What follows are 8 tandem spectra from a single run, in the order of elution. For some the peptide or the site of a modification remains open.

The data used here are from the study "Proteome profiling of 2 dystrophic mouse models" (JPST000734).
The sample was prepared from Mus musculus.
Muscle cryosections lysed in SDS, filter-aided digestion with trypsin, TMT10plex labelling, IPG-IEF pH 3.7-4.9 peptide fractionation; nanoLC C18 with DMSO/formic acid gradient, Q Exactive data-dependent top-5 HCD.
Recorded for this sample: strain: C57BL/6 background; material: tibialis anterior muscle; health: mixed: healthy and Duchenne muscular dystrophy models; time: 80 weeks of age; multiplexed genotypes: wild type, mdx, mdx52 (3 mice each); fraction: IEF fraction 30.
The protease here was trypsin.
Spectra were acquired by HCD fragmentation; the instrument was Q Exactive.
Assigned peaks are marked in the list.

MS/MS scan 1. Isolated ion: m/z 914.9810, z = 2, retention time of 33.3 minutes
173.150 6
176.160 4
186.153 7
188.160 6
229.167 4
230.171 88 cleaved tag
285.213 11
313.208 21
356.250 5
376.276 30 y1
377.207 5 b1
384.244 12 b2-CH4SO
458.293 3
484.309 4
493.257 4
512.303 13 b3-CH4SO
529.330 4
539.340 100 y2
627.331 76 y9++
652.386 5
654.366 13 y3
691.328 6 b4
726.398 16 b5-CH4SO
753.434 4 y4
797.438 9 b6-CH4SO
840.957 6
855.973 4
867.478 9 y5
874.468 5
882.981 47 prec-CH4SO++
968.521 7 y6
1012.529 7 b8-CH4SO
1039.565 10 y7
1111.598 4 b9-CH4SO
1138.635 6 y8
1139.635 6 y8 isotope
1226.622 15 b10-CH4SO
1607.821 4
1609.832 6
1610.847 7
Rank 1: [TMT6plex]-M[Oxidation]AQDVATNVN[Deamidated]YK[TMT6plex], 99%
Mods: a TMT 6/10/11-plex tag on the N-terminus, oxidation on M1, deamidation on N10 and a TMT 6/10/11-plex tag on K12
Formula: C73[13C]8H131N17[15N]2O26S
Cleavages seen: 10 of 11
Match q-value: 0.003
Residues whose order the peaks leave open: A2-Q3

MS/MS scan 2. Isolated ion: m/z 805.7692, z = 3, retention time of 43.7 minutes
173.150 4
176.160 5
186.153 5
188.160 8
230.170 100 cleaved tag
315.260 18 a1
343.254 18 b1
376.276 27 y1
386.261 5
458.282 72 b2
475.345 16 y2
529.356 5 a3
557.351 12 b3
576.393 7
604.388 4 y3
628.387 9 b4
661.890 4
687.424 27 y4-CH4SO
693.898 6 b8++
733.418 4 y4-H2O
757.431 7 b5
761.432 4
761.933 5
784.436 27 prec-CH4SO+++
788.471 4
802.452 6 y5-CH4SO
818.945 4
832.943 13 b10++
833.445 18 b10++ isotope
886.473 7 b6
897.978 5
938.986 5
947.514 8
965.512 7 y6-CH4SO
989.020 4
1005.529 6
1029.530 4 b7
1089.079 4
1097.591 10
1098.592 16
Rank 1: [TMT6plex]-IDVAEEE[Methyl]K[TMT6plex]YDM[Oxidation]EVK[TMT6plex], 80%

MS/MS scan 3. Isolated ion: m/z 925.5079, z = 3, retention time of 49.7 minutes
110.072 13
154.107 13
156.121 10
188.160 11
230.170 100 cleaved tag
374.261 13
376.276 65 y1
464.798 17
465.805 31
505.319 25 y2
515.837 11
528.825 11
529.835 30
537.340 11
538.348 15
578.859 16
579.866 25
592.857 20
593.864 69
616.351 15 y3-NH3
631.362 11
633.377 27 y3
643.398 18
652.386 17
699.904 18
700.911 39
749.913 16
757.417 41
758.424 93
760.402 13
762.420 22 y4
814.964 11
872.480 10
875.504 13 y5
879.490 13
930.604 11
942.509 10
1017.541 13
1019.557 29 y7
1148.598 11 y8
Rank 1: INVK[TMT6plex]LEQQTDDLEGSLEQEK[TMT6plex], 90%
Mods: a TMT 6/10/11-plex tag on K4 and a TMT 6/10/11-plex tag on K20
Formula: C113[13C]8H202N28[15N]2O43
Cleavages seen: 7 of 19
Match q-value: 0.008
Residues whose order the peaks leave open: I1-L12, G14-S15

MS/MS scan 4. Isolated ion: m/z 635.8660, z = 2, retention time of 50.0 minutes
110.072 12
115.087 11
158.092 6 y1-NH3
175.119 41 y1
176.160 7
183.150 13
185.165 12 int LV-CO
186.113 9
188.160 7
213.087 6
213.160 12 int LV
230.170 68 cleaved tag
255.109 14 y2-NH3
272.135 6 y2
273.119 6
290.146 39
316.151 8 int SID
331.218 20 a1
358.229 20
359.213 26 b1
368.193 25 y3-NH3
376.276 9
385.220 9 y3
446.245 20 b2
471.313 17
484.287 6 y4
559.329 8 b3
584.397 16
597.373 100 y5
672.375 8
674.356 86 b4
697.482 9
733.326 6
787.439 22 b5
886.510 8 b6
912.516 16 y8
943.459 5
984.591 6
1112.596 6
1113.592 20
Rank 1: [TMT6plex]-ESIDLVLD[Dehydrated]R, 85%
Mods: a TMT 6/10/11-plex tag on the N-terminus and dehydration on D8
Formula: C53[13C]4H96N13[15N]O18
Cleavages seen: 8 of 8
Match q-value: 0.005
Residues whose order the peaks leave open: none

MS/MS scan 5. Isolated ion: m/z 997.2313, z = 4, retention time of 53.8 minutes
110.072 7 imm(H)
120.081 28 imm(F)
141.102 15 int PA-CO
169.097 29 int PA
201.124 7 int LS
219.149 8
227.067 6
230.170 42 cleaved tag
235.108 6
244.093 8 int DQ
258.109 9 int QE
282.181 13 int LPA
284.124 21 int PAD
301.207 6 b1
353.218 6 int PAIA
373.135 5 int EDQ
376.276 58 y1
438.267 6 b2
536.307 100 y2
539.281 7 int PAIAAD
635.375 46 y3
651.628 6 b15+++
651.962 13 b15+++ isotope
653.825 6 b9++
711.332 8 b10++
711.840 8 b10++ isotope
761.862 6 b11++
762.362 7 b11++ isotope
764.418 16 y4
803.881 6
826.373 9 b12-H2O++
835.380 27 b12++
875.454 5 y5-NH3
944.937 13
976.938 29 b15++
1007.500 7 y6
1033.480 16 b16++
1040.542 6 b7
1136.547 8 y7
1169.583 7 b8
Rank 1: [TMT6plex]-AHC[Carbamidomethyl]LSE[Methyl]VEHDTM[Oxidation]PADLPAIAADFVEDQEVC[Carbamidomethyl]K[TMT6plex], 80%; or [TMT6plex]-AHC[Carbamidomethyl]LSEVE[Methyl]HDTM[Oxidation]PADLPAIAADFVEDQEVC[Carbamidomethyl]K[TMT6plex], 5%

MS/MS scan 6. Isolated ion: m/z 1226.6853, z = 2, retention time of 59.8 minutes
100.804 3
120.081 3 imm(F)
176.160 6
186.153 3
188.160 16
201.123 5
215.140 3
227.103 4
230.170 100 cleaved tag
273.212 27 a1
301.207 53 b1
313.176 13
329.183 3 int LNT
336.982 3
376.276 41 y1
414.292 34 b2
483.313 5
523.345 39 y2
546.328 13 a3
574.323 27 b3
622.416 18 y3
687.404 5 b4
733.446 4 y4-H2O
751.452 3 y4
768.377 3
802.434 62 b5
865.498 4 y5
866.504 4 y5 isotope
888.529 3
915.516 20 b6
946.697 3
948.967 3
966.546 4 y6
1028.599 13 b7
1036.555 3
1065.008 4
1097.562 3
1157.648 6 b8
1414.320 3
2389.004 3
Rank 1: [TMT6plex]-ALC[Carbamidomethyl]LDLLELNTTNEVFK[TMT6plex] via the M+1 peak, 99%
Mods: a TMT 6/10/11-plex tag on the N-terminus, carbamidomethylation on C3 and a TMT 6/10/11-plex tag on K17
Formula: C104[13C]8H185N23[15N]2O33S
Cleavages seen: 14 of 16
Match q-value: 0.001
Residues whose order the peaks leave open: L9-T11

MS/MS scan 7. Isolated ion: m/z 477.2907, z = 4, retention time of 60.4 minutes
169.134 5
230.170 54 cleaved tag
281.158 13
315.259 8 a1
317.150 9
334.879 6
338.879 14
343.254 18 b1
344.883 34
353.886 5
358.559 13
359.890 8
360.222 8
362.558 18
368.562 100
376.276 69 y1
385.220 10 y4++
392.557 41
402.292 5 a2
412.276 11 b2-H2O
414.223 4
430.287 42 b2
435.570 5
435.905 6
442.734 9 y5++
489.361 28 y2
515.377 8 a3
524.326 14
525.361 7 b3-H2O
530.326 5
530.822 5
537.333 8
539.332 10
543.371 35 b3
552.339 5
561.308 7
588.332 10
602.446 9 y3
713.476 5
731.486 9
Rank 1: [TMT6plex]-ISLPVIGLDELLK[TMT6plex] + a calcium ion in place of two protons (+37.947 Da) (site open), 90%

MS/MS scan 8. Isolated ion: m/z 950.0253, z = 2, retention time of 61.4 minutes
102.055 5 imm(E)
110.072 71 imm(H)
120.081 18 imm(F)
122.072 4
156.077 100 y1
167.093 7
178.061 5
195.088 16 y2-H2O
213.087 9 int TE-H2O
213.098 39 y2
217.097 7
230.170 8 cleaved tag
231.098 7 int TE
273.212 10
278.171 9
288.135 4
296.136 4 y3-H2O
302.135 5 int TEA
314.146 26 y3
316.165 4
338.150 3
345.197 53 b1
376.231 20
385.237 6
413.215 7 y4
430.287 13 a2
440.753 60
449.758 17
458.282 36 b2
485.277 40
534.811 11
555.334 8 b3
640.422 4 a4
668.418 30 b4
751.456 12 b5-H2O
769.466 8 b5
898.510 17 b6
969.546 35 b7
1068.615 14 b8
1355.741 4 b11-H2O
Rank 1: [TMT6plex]-DLPITEAVFSALVTGH, 99%
Mods: a TMT 6/10/11-plex tag on the N-terminus
Formula: C84[13C]4H140N19[15N]O26
Cleavages seen: 12 of 15
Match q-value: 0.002
Peptide ends: one end was not made by the enzyme
Residues whose order the peaks leave open: F9-L12